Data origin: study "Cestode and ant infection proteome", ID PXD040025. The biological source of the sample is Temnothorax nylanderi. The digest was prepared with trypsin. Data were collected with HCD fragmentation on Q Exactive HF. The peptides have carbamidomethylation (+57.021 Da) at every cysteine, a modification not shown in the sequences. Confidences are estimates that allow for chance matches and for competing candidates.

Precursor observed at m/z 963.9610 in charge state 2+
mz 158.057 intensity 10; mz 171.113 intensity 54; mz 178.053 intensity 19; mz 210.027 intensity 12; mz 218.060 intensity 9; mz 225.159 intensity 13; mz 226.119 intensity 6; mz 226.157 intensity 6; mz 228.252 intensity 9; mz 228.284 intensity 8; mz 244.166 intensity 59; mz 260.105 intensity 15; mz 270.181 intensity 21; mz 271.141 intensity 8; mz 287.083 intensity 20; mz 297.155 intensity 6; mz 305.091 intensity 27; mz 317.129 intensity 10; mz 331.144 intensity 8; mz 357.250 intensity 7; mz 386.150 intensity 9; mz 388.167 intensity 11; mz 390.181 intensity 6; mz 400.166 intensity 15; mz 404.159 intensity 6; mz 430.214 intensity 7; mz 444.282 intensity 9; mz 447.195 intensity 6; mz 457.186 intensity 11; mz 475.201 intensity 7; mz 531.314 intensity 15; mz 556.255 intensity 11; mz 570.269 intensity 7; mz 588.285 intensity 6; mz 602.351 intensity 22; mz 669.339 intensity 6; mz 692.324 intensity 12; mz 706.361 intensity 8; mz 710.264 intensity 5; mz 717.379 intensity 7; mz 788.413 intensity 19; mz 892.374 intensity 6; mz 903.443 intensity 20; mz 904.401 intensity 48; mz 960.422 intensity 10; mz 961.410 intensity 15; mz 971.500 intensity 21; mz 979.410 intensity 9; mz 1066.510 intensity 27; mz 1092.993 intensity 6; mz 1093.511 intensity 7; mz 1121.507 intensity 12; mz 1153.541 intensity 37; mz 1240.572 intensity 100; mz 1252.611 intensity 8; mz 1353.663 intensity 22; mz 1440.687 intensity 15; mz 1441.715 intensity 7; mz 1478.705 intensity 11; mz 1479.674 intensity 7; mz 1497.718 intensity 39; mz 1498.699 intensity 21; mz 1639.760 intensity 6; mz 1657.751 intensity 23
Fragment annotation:
| m/z | ion |
|---|---|
| 171.113 | b2 |
| 218.060 | int. CG |
| 226.157 | y2-H2O |
| 244.166 | y2 |
| 260.105 | int. VC |
| 270.181 | b3 |
| 287.083 | int. CGS-H2O |
| 305.091 | int. CGS |
| 317.129 | int. VCG |
| 331.144 | int. AVC |
| 357.250 | y3 |
| 388.167 | int. AVCG |
| 404.159 | int. VCGS |
| 430.214 | b4 |
| 444.282 | y4 |
| 531.314 | y5 |
| 556.255 | b6-H2O |
| 602.351 | y6 |
| 669.339 | b7-H2O |
| 717.379 | y7 |
| 788.413 | y8 |
| 903.443 | y9 |
| 1066.510 | y10 |
| 1153.541 | y11 |
| 1240.572 | y12 |
| 1353.663 | y13 |
| 1440.687 | y14 |
| 1497.718 | y15 |
| 1657.751 | y16 |
Call: VAVCGSISSYDADASSLPK, probability 0.99
Modified residues: only the fixed ones; Chemical formula: C81H131N21O31S; Calculated monoisotopic mass: 1925.9041 Da; Error: +1.8 ppm; Bonds covered: 16 of 18; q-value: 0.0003; Measured neutral mass: 1925.907 Da